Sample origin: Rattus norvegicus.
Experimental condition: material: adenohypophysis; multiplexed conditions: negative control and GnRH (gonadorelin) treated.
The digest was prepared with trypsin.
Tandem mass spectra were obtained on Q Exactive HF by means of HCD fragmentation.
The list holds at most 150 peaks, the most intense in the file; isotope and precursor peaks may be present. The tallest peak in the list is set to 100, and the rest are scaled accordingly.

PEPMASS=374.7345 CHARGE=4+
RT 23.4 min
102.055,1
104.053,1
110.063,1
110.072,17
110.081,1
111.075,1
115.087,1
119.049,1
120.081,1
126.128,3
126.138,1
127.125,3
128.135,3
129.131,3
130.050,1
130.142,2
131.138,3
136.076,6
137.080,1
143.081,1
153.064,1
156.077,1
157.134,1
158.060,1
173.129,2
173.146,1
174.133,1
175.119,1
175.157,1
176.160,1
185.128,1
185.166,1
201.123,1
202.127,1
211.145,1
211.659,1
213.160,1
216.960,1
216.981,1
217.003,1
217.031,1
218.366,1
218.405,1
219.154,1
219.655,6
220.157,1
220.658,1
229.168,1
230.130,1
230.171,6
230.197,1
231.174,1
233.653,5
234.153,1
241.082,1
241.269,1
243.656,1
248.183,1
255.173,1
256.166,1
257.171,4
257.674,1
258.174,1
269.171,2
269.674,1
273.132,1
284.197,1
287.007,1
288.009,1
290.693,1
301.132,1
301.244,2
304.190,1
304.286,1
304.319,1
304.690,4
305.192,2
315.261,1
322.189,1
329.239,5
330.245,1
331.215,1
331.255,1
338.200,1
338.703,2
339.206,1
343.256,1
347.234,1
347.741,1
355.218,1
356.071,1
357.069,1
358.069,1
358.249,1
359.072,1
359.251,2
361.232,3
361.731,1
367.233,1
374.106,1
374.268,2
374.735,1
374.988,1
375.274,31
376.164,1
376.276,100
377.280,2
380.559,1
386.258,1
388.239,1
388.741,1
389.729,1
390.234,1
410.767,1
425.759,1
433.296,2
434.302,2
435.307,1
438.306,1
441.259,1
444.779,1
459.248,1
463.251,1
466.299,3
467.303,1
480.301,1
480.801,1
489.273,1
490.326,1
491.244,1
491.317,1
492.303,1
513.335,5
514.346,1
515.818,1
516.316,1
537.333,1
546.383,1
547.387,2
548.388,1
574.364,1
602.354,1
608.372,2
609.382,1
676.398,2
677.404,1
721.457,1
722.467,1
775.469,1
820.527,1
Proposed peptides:
1. (tmt)-VHAALVYHK(tmt), confident
Mods: a TMT 6/10/11-plex tag on the N-terminus and a TMT 6/10/11-plex tag on K9 | Chemical formula: C65[13C]8H116N16[15N]2O15 | Precursor mass error: +0.8 ppm | Intensity explained: 38% | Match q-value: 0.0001 | From protein: Nuclear inhibitor of protein phosphatase 1 (Ppp1r8, A0A0G2JWS4) | Organism: Rattus norvegicus | Observed mass: 1494.909 Da | Stretches of unproven order: H8-K9
Ion assignments:
| m/z | ion |
|---|---|
| 513.335 | y2 |
| 257.171 | y2^2+ |
| 676.398 | y3 |
| 338.703 | y3^2+ |
| 775.469 | y4 |
| 388.239 | y4^2+ |
| 444.779 | y5^2+ |
| 480.301 | y6^2+ |
| 515.818 | y7^2+ |
| 329.239 | b1 |
| 466.299 | b2 |
| 233.653 | b2^2+ |
| 537.333 | b3 |
| 269.171 | b3^2+ |
| 608.372 | b4 |
| 304.690 | b4^2+ |
| 721.457 | b5 |
| 361.232 | b5^2+ |
| 820.527 | b6 |
| 410.767 | b6^2+ |
| 492.303 | b7^2+ |
| 359.251 | y1-NH3 |
| 301.244 | a1 |
| 438.306 | a2 |
| 374.735 | precursor^4+ |
| 115.087 | int AA-CO |
| 143.081 | int AA |
| 157.134 | int AL-CO |
| 185.128 | int AL |
| 185.166 | int LV-CO |
| 213.160 | int LV |
| 256.166 | int AAL |
| 284.197 | int ALV |
| 301.132 | int YH |
| 110.072 | H immonium |
| 136.076 | Y immonium |
| 230.171 | whole tag |
| 126.128 | reporter |
| 127.125 | reporter |
| 128.135 | reporter |
| 129.131 | reporter |
| 130.142 | reporter |
| 131.138 | reporter |
| 111.075 | H immonium isotope |
| 137.080 | Y immonium isotope |
| 231.174 | whole tag isotope |
| 234.153 | b2^2+ isotope |
| 257.674 | y2^2+ isotope |
| 258.174 | y2^2+ 2nd isotope |
| 269.674 | b3^2+ isotope |
| 305.192 | b4^2+ isotope |
| 330.245 | b1 isotope |
| 339.206 | y3^2+ isotope |
| 361.731 | b5^2+ isotope |
| 374.988 | precursor^4+ isotope |
| 388.741 | y4^2+ isotope |
| 467.303 | b2 isotope |
| 480.801 | y6^2+ isotope |
| 516.316 | y7^2+ isotope |
| 677.404 | y3 isotope |
| 722.467 | b5 isotope |